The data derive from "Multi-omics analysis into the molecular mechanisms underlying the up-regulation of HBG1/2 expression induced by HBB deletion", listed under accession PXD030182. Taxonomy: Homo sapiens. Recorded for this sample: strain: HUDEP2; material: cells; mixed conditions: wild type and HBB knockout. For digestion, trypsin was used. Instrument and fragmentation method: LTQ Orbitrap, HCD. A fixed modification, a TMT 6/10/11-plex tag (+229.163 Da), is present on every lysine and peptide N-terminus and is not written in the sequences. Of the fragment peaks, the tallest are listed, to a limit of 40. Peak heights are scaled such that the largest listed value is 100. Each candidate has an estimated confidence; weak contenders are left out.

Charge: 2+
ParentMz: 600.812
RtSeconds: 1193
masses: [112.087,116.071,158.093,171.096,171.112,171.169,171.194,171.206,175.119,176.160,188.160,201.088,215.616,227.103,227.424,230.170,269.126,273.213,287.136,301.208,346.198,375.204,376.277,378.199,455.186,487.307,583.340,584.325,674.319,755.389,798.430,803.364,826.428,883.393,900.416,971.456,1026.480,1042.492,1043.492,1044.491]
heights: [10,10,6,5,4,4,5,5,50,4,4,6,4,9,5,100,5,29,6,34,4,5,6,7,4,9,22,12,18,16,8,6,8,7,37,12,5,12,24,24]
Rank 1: APEGNGAAER
Reliability: 99%
Also possible: nothing close
Mods: only the fixed ones
Backbone bonds with an ion: 7 of 9
Protein: 2-oxoglutarate and iron-dependent oxygenase domain-containing protein 3 (OGFOD3, Q6PK18)
Location: 11-20
Protein's organism: Homo sapiens
Measured neutral mass: 1199.609 Da
Order not fixed by the main ion series: N5-G6, A8-E9
Ion assignments: 175.119 y1, 674.319 y7, 803.364 y8, 900.416 y9, 301.208 b1, 584.325 b4, 755.389 b6, 826.428 b7, 158.093 y1-NH3, 287.136 y2-NH3, 883.393 y9-NH3, 273.213 a1, 798.430 a7, 201.088 int(AE), 227.103 int(PE), 455.186 int(PEGNG), 112.087 imm(R-NH3), 230.170 whole tag